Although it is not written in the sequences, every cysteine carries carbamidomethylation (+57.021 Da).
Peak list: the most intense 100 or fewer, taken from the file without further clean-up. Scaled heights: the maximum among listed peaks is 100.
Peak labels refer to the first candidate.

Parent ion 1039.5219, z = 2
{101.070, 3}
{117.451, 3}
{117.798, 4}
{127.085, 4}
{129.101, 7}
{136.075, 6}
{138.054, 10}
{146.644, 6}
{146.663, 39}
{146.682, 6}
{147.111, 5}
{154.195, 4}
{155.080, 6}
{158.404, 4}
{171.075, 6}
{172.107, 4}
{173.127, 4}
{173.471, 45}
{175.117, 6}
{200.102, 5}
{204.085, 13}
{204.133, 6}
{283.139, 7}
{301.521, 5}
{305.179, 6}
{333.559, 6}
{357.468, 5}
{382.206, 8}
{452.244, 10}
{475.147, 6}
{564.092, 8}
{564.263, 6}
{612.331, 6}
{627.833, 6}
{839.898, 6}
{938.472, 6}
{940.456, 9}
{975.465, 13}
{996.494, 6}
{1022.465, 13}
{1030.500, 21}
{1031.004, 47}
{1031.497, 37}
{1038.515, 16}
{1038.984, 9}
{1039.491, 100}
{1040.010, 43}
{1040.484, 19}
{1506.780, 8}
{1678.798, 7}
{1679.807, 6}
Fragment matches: 147.11 = y1 +K, 204.13 = y2 +G, 305.18 = y3 +T, 452.24 = y4 +F, 1506.78 = y14, 1678.80 = y16 +GD, 839.90 = y16(2+), 975.47 = y19(2+) +ATV, 200.10 = b2 +QA, 129.10 = y1-H2O, 283.14 = b3-H2O, 382.21 = b4-H2O, 101.07 = a1, 172.11 = a2, 1030.50 = p-H2O(2+), 1031.00 = p-NH3(2+), 1031.50 = p-NH3(2+) iso1, 1679.81 = y16 iso1
Suggested sequence: QATVGDVNTARPGMLDFTGK
Reliability: probable, 90%
Other candidates: n/a
Mods: none
Molecular formula: C88H144N26O30S
Theoretical neutral mass: 2077.0262 Da
Precursor mass error: +1.4 ppm
Bond coverage: 8 of 19
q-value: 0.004
From protein: Acyl-CoA-binding protein (ROHU_032498, A0A498LFM5)
Position in protein: 34-53
Species: Labeo rohita
Neutral mass: 2077.029 Da

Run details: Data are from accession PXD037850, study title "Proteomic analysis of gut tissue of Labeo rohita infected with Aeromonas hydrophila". The sample derives from Labeo rohita. SDS lysis, FASP trypsin digestion, C18 tip cleanup; 1 ug peptides on Easy-nLC 1200 with Orbitrap Fusion, 120 min gradient, DDA, label-free quantification. The sample: material: intestine tissue; treatment: vehicle (PBS injection); time: 48 hours post infection. Digestion protease: trypsin. Peptides were fragmented with HCD and the spectra were recorded on Orbitrap Fusion.